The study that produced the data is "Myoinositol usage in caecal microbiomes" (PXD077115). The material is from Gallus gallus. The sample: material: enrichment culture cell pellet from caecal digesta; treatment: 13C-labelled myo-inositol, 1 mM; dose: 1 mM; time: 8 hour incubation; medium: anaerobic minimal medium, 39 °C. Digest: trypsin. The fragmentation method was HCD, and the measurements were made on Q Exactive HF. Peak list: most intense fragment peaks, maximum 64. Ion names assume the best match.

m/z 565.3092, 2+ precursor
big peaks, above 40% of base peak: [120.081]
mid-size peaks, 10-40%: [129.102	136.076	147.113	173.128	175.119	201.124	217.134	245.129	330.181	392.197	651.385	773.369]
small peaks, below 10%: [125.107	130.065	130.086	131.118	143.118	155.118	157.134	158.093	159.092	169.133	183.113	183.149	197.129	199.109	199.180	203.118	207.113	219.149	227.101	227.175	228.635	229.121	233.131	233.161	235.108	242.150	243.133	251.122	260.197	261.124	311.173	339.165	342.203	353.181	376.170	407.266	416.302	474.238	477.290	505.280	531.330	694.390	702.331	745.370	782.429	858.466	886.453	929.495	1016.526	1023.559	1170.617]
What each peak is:
- 147.113: y1
- 260.197: y2
- 407.266: y3
- 651.385: y5
- 782.429: y6
- 929.495: y7
- 1016.526: y8
- 201.124: b2
- 129.102: y1-18
- 130.086: y1-17
- 183.113: b2-18
- 330.181: b3-18
- 173.128: a2
- 207.113: int. SF-28
- 217.134: int. PF-28
- 235.108: int. SF
- 245.129: int. PF
- 376.170: int. FMP
- 392.197: int. PFF
- 505.280: int. PFFI
- 120.081: F immonium
Top hit: LSFMPFFIK
Match confidence: very high
PTMs: none
Formula: C58H84N10O11S
Calculated mass: 1128.6042 Da
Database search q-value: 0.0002
Protein: Dihydrolipoamide acetyltransferase component of pyruvate dehydrogenase complex (DBT, A0A8V1A234)
Taxon: Gallus gallus
Residues whose order the peaks leave open: P5-F6